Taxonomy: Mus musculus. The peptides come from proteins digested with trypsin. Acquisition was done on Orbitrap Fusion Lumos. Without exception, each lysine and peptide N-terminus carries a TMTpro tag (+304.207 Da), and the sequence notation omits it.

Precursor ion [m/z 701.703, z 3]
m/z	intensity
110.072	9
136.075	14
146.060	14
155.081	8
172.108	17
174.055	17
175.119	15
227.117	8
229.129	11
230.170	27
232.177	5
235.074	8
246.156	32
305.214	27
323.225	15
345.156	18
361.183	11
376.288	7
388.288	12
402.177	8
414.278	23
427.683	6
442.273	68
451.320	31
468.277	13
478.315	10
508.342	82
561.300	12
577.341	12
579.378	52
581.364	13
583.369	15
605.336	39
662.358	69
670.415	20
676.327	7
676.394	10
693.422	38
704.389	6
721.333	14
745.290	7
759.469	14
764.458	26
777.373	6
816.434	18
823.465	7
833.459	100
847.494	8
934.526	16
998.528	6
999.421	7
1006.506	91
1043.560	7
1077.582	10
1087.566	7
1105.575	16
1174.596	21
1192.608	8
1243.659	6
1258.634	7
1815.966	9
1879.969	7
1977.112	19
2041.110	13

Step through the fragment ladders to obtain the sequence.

The 3+ precursor at m/z 701.703 corresponds to a neutral mass of 2102.087 Da.

We read the y series from the C-terminus, starting from water plus a proton (19.018):
y1 451.320: +432.302 = K(+304.21)
y2 508.342: +57.022 = G
y3 579.378: +71.036 = A
y4 693.422: +114.044 = N
y5 764.458: +71.036 = A
y7 998.528: +234.070 = a gap that fits M(+15.99) + S (order open)
Subtracting the last y ion from MH+: 1104.57 = a gap of unknown composition

b ladder, read from the N-terminal end, beginning with a proton (1.007):
b1 442.273: +441.266 = H with the terminal +304.21
b2 605.336: +163.063 = Y
b3 662.358: +57.022 = G
b5 816.434: +154.076 = a gap that fits G + P (order open)
b6 1006.506: +190.072 = W(+3.99)
b7 1105.575: +99.069 = V
b8 1192.608: +87.033 = S

Joining the ladders at b 1192.608 and y 764.458: 147.04 = M(+15.99)

So far the sequence reads HYG[154.076]W(kyn)VSM(ox)ANAGK, with masses in place of the unread parts.

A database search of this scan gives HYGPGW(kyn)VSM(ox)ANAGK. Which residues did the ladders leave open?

PG accounts for the 154.076 gap (calc. 154.074).
Total: 2102.086 Da calculated, 2102.087 Da from the precursor.

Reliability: probable, 90%
Peak identities: 451.320 is y1 | 508.342 is y2 | 579.378 is y3 | 693.422 is y4 | 764.458 is y5 | 998.528 is y7 | 442.273 is b1 | 605.336 is b2 | 662.358 is b3 | 816.434 is b5 | 1006.506 is b6 | 1105.575 is b7 | 1192.608 is b8 | 676.394 is y4-NH3 | 847.494 is y6-CH4SO | 934.526 is y7-CH4SO | 1087.566 is b7-H2O | 1174.596 is b8-H2O | 414.278 is a1 | 577.341 is a2 | 1077.582 is a7 | 155.081 is int GP | 235.074 is int SM(ox) | 345.156 is int PGW(kyn) | 402.177 is int GPGW(kyn) | 110.072 is Imm-H | 136.075 is Imm-Y | 305.214 is cleaved tag